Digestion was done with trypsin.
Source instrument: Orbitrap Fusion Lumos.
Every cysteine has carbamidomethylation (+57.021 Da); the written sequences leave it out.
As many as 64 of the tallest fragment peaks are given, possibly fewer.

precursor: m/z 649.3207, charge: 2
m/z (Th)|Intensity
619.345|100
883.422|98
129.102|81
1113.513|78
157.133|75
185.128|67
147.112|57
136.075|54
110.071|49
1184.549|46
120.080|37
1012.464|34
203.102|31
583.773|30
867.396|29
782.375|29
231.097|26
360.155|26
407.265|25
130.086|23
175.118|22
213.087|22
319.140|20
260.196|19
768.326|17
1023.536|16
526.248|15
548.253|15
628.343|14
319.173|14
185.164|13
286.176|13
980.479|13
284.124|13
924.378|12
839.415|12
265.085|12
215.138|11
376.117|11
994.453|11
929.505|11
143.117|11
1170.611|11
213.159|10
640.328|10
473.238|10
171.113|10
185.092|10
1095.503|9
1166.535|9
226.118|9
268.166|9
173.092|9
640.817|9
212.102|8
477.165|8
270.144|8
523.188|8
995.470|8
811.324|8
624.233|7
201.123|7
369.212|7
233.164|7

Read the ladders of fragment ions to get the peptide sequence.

The precursor sits at m/z 649.3207 with charge 2+, so the neutral mass is 1296.627 Da.

y series from the C-terminal end, starting value H2O + H+ (19.018):
y1 147.112: +128.094 = K
y2 260.196: +113.084 = L/I
y3 407.265: +147.069 = F
y5 619.345: +212.080 = a mass that would fit D + P
y6 782.375: +163.030 = M(+31.99)
y7 883.422: +101.047 = T
y8 1012.464: +129.042 = E
y9 1113.513: +101.049 = T
y10 1184.549: +71.036 = A
From the last y ion up to MH+: 113.09 = L/I

b-ion ladder, read starting at the N-terminus, from a single proton (1.007):
b2 185.128: +184.121 = a mass that would fit A + L/I
b3 286.176: +101.048 = T

From these steps alone: LATETM[Dioxidation][gap 212.080]FLK. Any L could be I.

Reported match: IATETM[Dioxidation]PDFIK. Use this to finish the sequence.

212.080: PD, 212.080 by calculation
The whole peptide comes to 1296.627 Da, against 1296.627 measured.

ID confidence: high
Ions assigned: 120.080 = immonium F; 129.102 = y1-H2O; 130.086 = y1-NH3; 147.112 = y1; 157.133 = a2; 173.092 = internal AT; 185.092 = internal PD-CO; 185.128 = b2; 203.102 = internal TE-CO; 213.087 = internal PD; 231.097 = internal TE; 260.196 = y2; 265.085 = internal TM[Dioxidation]; 268.166 = b3-H2O; 286.176 = b3; 360.155 = internal PDF; 376.117 = internal M[Dioxidation]PD; 407.265 = y3; 473.238 = internal PDFI; 477.165 = internal TM[Dioxidation]PD; 523.188 = internal M[Dioxidation]PDF; 548.253 = y9-H2O^2+; 583.773 = y10-H2O^2+; 619.345 = y5; 782.375 = y6; 883.422 = y7; 994.453 = y8-H2O; 1012.464 = y8; 1095.503 = y9-H2O; 1113.513 = y9; 1166.535 = y10-H2O; 1184.549 = y10